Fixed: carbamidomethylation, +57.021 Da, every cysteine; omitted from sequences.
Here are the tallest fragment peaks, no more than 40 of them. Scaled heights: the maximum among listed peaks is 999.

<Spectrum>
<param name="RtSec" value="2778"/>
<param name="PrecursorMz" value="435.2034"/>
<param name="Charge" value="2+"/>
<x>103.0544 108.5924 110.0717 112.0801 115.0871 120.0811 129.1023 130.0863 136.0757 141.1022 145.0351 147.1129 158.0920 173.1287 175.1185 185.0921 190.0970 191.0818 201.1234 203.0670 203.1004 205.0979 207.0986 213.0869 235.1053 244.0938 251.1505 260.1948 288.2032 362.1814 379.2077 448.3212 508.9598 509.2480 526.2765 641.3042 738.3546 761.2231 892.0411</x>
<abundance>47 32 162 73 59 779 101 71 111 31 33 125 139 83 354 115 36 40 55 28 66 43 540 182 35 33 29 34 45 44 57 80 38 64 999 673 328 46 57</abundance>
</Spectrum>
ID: MPDFGFR
Posterior probability: 0.99
Modifications: none
Elemental formula: C40H56N10O10S
Calculated monoisotopic mass: 868.3902 Da
Mass error: +2.4 ppm
Backbone bonds with an ion: 5 of 6
Residues whose order the peaks leave open: G5-F6
Explained peaks:
526.2765 → y4
120.0811 → imm F
641.3042 → y5
175.1185 → y1
738.3546 → y6
213.0869 → internal-PD
158.0920 → y1-NH3
185.0921 → internal-PD-CO
509.2480 → y4-NH3
379.2077 → y3
362.1814 → y3-NH3
205.0979 → internal-FG

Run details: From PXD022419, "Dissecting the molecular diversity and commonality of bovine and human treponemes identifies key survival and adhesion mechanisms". The sample: organism: Treponema pedis; material: cell pellet. Proteolytic enzyme: trypsin. Source instrument: Q Exactive.